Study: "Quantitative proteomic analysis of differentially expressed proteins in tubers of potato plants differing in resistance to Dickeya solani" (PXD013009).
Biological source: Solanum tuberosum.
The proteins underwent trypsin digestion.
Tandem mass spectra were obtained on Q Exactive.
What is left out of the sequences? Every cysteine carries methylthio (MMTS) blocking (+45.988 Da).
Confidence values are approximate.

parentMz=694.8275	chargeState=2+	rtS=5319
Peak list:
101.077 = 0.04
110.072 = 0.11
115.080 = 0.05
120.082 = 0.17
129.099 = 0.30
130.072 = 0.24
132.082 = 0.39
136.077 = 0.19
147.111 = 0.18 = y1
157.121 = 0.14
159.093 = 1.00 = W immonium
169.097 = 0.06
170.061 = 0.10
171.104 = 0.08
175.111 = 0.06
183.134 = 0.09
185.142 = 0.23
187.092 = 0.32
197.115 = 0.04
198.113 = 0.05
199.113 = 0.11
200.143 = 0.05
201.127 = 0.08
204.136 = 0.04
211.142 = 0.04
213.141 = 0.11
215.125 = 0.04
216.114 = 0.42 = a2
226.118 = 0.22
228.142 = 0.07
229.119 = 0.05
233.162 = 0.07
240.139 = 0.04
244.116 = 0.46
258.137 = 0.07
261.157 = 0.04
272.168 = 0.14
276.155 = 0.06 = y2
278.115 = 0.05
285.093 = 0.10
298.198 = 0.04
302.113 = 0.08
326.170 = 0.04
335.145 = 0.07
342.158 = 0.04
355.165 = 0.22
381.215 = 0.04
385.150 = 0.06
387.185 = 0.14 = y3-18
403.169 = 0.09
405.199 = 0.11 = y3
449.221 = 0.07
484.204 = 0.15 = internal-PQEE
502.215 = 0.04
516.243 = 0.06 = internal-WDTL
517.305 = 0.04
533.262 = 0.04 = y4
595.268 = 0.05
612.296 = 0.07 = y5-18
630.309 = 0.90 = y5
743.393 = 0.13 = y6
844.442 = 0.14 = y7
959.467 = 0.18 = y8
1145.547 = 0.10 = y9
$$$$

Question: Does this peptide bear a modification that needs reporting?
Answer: No.

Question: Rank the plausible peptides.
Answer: GWWDTLPQEEK, probability 0.99

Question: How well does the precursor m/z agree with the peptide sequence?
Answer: The m/z should be 694.8277 in theory, so the error is -0.3 ppm.